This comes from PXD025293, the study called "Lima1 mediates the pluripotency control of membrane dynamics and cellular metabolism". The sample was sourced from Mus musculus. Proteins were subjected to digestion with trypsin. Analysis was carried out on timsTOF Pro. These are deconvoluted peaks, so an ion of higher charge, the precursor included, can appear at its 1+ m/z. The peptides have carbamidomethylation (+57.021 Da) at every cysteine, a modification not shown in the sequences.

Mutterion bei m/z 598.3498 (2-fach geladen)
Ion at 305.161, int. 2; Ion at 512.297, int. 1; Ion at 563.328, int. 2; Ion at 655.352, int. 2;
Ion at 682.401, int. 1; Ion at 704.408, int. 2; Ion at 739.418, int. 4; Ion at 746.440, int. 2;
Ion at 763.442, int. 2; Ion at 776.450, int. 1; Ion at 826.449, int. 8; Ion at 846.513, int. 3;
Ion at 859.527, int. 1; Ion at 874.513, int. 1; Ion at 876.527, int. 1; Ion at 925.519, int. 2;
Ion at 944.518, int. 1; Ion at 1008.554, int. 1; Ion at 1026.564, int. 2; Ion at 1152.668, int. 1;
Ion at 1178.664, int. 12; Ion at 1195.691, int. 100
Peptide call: RYLTVAAVFR (highly likely)
Chemical formula: C56H90N16O13
Explained intensity: 73%
Termini: one end was not made by the enzyme
Ions assigned: 305.16 y2-NH3; 563.33 y5; 704.41 b6; 763.44 y7; 846.51 a8; 874.51 b8; 876.53 y8; 1195.69 precursor